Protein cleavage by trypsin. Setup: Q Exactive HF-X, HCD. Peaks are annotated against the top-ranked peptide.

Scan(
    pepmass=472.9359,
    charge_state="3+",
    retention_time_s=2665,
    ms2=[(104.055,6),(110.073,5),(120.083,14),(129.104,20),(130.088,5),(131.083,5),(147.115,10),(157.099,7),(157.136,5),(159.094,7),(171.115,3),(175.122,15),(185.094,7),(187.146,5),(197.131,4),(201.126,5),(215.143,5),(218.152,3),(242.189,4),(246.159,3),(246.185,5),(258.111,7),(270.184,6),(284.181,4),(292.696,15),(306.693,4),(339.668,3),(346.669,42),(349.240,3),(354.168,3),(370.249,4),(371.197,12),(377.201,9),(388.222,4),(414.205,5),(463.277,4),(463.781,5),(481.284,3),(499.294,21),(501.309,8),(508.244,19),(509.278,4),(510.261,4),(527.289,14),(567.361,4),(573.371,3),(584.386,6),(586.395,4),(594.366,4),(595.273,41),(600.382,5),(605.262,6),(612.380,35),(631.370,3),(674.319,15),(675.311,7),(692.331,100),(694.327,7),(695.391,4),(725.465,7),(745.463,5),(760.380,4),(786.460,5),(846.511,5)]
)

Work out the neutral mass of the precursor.
Neutral mass: 1415.786 Da; formula: (m/z − 1.00728) × 3.

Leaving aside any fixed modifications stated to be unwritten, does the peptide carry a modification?
No reportable modification.

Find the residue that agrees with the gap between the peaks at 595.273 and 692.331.
The residue mass of proline (P) is 97.053, which matches the gap of 97.058.

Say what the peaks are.
175.122 y1; 246.159 y2; 377.201 y3; 508.244 y4; 595.273 y5; 692.331 y6; 346.669 y6(2+); 242.189 b2; 370.249 b3; 499.294 b4; 612.380 b5; 306.693 b5(2+); 725.465 b6; 674.319 y6-H2O; 481.284 b4-H2O; 594.366 b5-H2O; 584.386 a5; 157.099 int PS-CO; 185.094 int PS; 258.111 int QE; 371.197 int QEI; 104.055 imm(M)

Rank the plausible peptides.
1. IKQEIIPSMMAR	firm, 99%